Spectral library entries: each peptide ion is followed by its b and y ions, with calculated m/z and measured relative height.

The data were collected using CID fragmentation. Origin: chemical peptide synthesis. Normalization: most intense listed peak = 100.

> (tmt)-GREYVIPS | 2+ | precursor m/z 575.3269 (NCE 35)
203.103(26%) "y2",287.192(5%) "b1",316.187(3%) "y3",
368.203(6%) "b4²⁺",415.255(1%) "y4",417.737(32%) "b5²⁺",
443.293(4%) "b2",474.279(100%) "b6²⁺",522.806(36%) "b7²⁺",
735.399(2%) "b4",834.467(22%) "b5",947.551(59%) "b6"

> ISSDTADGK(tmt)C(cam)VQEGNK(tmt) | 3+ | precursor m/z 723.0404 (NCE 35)
274.174(3%) "y3²⁺",288.155(3%) "b3",338.695(2%) "y4²⁺",
376.276(37%) "y1",402.724(5%) "y5²⁺",403.182(7%) "b4",
452.258(7%) "y6²⁺",490.319(23%) "y2",504.230(6%) "b5",
532.274(7%) "y7²⁺",547.340(95%) "y3",552.790(15%) "b9²⁺",
575.267(11%) "b6",632.806(37%) "b10²⁺",676.383(76%) "y4",
682.340(44%) "b11²⁺",690.294(57%) "b7",710.903(77%) "y8²⁺",
739.414(100%) "y9²⁺",746.369(22%) "b12²⁺",747.316(10%) "b8",
796.927(88%) "y10²⁺",804.441(76%) "y5",810.890(42%) "b13²⁺",
832.446(46%) "y11²⁺",839.401(23%) "b14²⁺",882.969(16%) "y12²⁺",
896.423(21%) "b15²⁺",903.510(21%) "y6",940.483(9%) "y13²⁺",
983.999(28%) "y14²⁺",1027.515(9%) "y15²⁺",1063.540(19%) "y7",
1104.573(7%) "b9",1264.604(2%) "b10",1363.672(6%) "b11"

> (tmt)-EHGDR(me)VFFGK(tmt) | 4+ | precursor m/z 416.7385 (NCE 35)
188.642(2%) "y1²⁺",217.152(5%) "y2²⁺",248.639(34%) "b2²⁺",
277.150(4%) "b3²⁺",280.150(4%) "b5³⁺",290.686(9%) "y3²⁺",
313.173(8%) "b6³⁺",334.664(4%) "b4²⁺",359.213(20%) "b1",
362.196(59%) "b7³⁺",364.221(1%) "y4²⁺",376.276(28%) "y1",
390.227(2%) "y8³⁺",411.219(2%) "b8³⁺",419.722(1%) "b5²⁺",
430.226(10%) "b9³⁺",433.297(95%) "y2",435.914(8%) "y9³⁺",
469.256(12%) "b6²⁺",496.272(2%) "b2",498.813(6%) "y6²⁺",
542.790(100%) "b7²⁺",556.327(15%) "y7²⁺",580.366(15%) "y3",
584.837(76%) "y8²⁺",616.325(15%) "b8²⁺",644.835(1%) "b9²⁺",
668.320(2%) "b4",727.434(2%) "y4"

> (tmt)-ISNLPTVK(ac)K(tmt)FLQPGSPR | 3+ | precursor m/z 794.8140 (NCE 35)
272.172(4%) "y2",343.254(6%) "b1",359.204(5%) "y3",
377.714(3%) "y7²⁺",416.225(3%) "y4",430.286(4%) "b2",
513.278(78%) "y5",544.329(23%) "b3",562.847(1%) "b8²⁺",
629.877(24%) "y9²⁺",641.337(20%) "y6",657.413(20%) "b4",
741.476(8%) "b9²⁺",754.421(3%) "y7",764.464(2%) "y11²⁺",
814.988(32%) "y12²⁺",855.514(2%) "b6",863.514(41%) "y13²⁺",
871.553(40%) "b11²⁺",901.489(24%) "y8",920.056(11%) "y14²⁺",
935.582(100%) "b12²⁺",954.582(4%) "b7",1012.619(24%) "b14²⁺",
1020.594(82%) "y16²⁺",1056.135(20%) "b15²⁺",1104.661(10%) "b16²⁺",
1124.688(5%) "b8",1258.747(6%) "y9",1527.921(7%) "y11",
1629.014(2%) "b10",1726.021(2%) "y13"

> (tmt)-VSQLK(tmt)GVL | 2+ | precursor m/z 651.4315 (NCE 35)
329.239(15%) "b1",416.271(7%) "b2",443.800(2%) "y6²⁺",
487.316(4%) "y7²⁺",507.839(34%) "b5²⁺",536.350(47%) "b6²⁺",
544.329(13%) "b3",585.884(100%) "b7²⁺",645.450(9%) "y4",
657.413(4%) "b4",758.534(11%) "y5",886.592(7%) "y6",
973.624(45%) "y7",1014.671(2%) "b5",1071.693(2%) "b6"

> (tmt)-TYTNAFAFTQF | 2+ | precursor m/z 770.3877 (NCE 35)
294.145(14%) "y2",331.218(4%) "b1",395.193(40%) "y3",
494.281(7%) "b2",542.261(28%) "y4",595.329(16%) "b3",
613.298(29%) "y5",709.372(12%) "b4",760.366(9%) "y6",
780.409(27%) "b5",831.404(5%) "y7",927.477(56%) "b6",
945.446(2%) "y8",998.514(89%) "b7",1046.494(2%) "y9",
1145.583(100%) "b8",1209.557(1%) "y10",1246.631(36%) "b9"

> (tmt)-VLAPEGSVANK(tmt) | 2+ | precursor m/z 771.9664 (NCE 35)
329.239(22%) "b1",376.276(6%) "y1",442.323(47%) "b2",
490.319(9%) "y2",513.360(57%) "b3",515.790(4%) "y8²⁺",
561.356(10%) "y3",607.851(1%) "y10²⁺",660.424(4%) "y4",
739.455(13%) "b5",747.456(4%) "y5",796.477(2%) "b6",
804.478(15%) "y6",883.509(3%) "b7",933.520(4%) "y7",
982.577(4%) "b8",1030.573(100%) "y8",1053.614(5%) "b9",
1101.610(28%) "y9",1167.657(3%) "b10",1214.694(26%) "y10"

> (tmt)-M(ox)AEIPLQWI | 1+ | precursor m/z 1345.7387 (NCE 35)
448.243(1%) "b2",577.285(33%) "b3",656.377(11%) "y5",
690.369(100%) "b4",769.461(6%) "y6",787.422(2%) "b5",
900.506(15%) "b6",969.540(1%) "y8",1028.565(57%) "b7",
1214.644(60%) "b8"

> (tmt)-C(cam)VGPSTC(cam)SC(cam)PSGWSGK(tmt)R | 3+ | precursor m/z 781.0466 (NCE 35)
295.203(5%) "y3²⁺",338.719(3%) "y4²⁺",390.201(56%) "b1",
431.758(3%) "y5²⁺",460.269(10%) "y6²⁺",489.269(37%) "b2",
532.377(3%) "y2",546.291(48%) "b3",552.312(52%) "y8²⁺",
589.398(8%) "y3",632.327(19%) "y9²⁺",643.344(5%) "b4",
675.843(15%) "y10²⁺",676.430(18%) "y4",730.376(29%) "b5",
755.858(26%) "y11²⁺",806.382(18%) "y12²⁺",831.423(13%) "b6",
849.898(5%) "y13²⁺",862.510(10%) "y5",898.424(79%) "y14²⁺",
919.531(18%) "y6",926.935(82%) "y15²⁺",976.469(100%) "y16²⁺",
991.454(19%) "b7",1006.563(5%) "y7",1078.486(15%) "b8",
1084.010(50%) "b16²⁺",1103.616(45%) "y8",1238.516(21%) "b9",
1263.647(3%) "y9",1350.679(5%) "y10",1422.601(3%) "b11",
1479.623(3%) "b12",1510.709(3%) "y11",1611.757(2%) "y12",
1795.842(2%) "y14"

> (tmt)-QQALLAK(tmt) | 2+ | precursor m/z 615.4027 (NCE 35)
358.229(5%) "b1",376.276(9%) "y1",447.313(5%) "y2",
486.287(5%) "b2",557.324(5%) "b3",560.397(100%) "y3",
670.409(62%) "b4",673.481(6%) "y4",744.518(6%) "y5",
783.493(5%) "b5",854.530(5%) "b6",872.577(7%) "y6"

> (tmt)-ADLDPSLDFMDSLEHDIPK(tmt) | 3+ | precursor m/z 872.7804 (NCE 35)
301.207(5%) "b1",376.276(28%) "y1",416.234(14%) "b2",
419.753(10%) "y5²⁺",473.328(100%) "y2",484.274(2%) "y6²⁺",
529.318(8%) "b3",540.816(2%) "y7²⁺",584.332(19%) "y8²⁺",
586.413(29%) "y3",641.846(6%) "y9²⁺",644.345(88%) "b4",
701.440(26%) "y4",707.366(5%) "y10²⁺",741.398(10%) "b5",
780.900(24%) "y11²⁺",828.430(13%) "b6",838.498(30%) "y5",
894.956(2%) "y13²⁺",938.472(1%) "y14²⁺",941.514(9%) "b7",
958.451(17%) "b15²⁺",967.541(13%) "y6",986.998(74%) "y15²⁺",
1015.964(69%) "b16²⁺",1044.511(4%) "y16²⁺",1056.541(25%) "b8",
1072.506(55%) "b17²⁺",1080.625(4%) "y7",1101.053(13%) "y17²⁺",
1121.033(8%) "b18²⁺",1158.567(4%) "y18²⁺",1167.657(4%) "y8",
1203.609(8%) "b9",1282.684(3%) "y9",1334.650(3%) "b10",
1413.724(1%) "y10",1449.677(14%) "b11",1536.709(3%) "b12",
1649.793(2%) "b13",1778.836(9%) "b14"

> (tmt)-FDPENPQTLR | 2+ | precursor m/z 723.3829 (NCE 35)
377.239(7%) "b1",492.266(89%) "b2",614.362(6%) "y5",
728.405(6%) "y6",832.404(12%) "b5",954.500(100%) "y8",
1057.515(2%) "b7",1069.527(5%) "y9",1158.563(1%) "b8",
1271.647(2%) "b9"

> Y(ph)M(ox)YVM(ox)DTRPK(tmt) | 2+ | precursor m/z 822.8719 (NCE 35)
376.276(7%) "y1",391.072(7%) "b2",423.256(1%) "y5²⁺",
473.328(44%) "y2",496.773(12%) "y6²⁺",546.308(9%) "y7²⁺",
554.136(10%) "b3",627.839(11%) "y8²⁺",629.430(8%) "y3",
635.238(1%) "b9²⁺",653.204(11%) "b4",701.357(6%) "y9²⁺",
730.477(100%) "y4",800.240(14%) "b5",845.504(10%) "y5",
915.266(19%) "b6",992.540(7%) "y6",1016.314(1%) "b7",
1091.608(4%) "y7",1172.415(14%) "b8",1254.671(1%) "y8",
1269.468(1%) "b9"